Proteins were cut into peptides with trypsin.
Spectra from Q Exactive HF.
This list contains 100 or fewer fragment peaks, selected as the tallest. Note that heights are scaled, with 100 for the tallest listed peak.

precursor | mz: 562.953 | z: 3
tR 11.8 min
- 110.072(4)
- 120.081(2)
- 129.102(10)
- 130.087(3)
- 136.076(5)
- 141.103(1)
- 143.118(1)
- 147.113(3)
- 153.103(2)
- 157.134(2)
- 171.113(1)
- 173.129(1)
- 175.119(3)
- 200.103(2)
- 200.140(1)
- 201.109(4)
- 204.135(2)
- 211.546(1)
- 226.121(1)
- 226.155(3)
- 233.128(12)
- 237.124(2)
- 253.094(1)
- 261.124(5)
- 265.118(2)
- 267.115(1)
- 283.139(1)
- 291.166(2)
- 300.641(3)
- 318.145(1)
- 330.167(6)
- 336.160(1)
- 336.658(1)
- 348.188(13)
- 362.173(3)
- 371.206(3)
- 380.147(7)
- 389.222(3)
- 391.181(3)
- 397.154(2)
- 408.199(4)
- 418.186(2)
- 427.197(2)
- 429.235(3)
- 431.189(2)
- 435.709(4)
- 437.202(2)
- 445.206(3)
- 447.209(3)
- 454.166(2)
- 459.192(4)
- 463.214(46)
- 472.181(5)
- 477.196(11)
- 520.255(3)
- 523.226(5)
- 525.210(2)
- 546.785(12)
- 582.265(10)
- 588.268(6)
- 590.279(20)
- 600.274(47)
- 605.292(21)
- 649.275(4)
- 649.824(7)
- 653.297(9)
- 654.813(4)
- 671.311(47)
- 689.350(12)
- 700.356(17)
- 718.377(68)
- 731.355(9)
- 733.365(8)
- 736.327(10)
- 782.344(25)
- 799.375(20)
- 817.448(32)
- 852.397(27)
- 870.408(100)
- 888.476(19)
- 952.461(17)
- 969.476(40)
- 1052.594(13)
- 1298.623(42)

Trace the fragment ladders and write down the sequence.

The precursor at m/z 562.953, charge 3+, has a neutral mass of 1685.837 Da.

Take water plus a proton (19.018) as the start and read the y series from the C-terminus:
y1 147.113: +128.095 = K
y2 204.135: +57.022 = G
y3 291.166: +87.031 = S
y4 348.188: +57.022 = G
y5 463.214: +115.026 = a gap consistent with D
y6 600.274: +137.060 = H
y7 671.311: +71.037 = A
y8 799.375: +128.064 = Q
y9 870.408: +71.033 = A
y10 969.476: +99.068 = V
y? 1298.623: +329.147 = unidentified residues
Subtract the last y ion from the whole peptide (MH+): 388.22 = unidentified residues

b series, read from the N-terminus, beginning at a proton (1.007):
b2 226.155: +225.148 = a gap, perhaps K + P
b3 389.222: +163.067 = Y
b5 605.292: +216.070 = a gap, perhaps D + T, or E + S
b6 718.377: +113.085 = L/I
b7 817.448: +99.071 = V
b8 888.476: +71.028 = A

Sequence with mass gaps: <gap 225.148>Y<gap 216.070>LVAQAH<gap 115.026>GSGK. L stands for leucine or isoleucine, which have the same mass.

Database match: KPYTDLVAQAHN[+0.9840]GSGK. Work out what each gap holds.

225.148 Da is KP, whose residues add up to 225.148.
216.070 Da is TD, whose residues add up to 216.075.
115.026 Da is N[+0.9840], whose residues add up to 115.027.
Its calculated mass is 1685.837 Da, and the precursor gives 1685.837.

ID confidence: 99%
Assigned peaks:
y1	147.113
y2	204.135
y3	291.166
y4	348.188
y5	463.214
y6	600.274
y6++	300.641
y7	671.311
y7++	336.160
y8	799.375
y9	870.408
y9++	435.709
y10	969.476
y13	1298.623
y13++	649.824
y14++	731.355
y15+++	520.255
b2	226.155
b3	389.222
b5	605.292
b6	718.377
b7	817.448
b8	888.476
y1-H2O	129.102
y1-NH3	130.087
y5-H2O	445.206
y6-H2O	582.265
y7-H2O	653.297
y8-NH3	782.344
y8-H2O++	391.181
y9-H2O	852.397
y9-NH3++	427.197
y10-NH3	952.461
b3-H2O	371.206
b4-NH3++	237.124
b5-NH3	588.268
b14-H2O++	733.365
internal VA-CO	143.118
internal VA	171.113
internal AQ	200.103
internal PY-CO	233.128
internal HN[+0.9840]	253.094
internal PY	261.124
internal YT	265.118
internal TDL	330.167
internal PYT	362.173
internal YTD	380.147
internal AQAH	408.199
internal TDLV	429.235
internal PYTD	477.196
internal PYTDL	590.279
internal PYTDLV	689.350
imm(H)	110.072
imm(Y)	136.076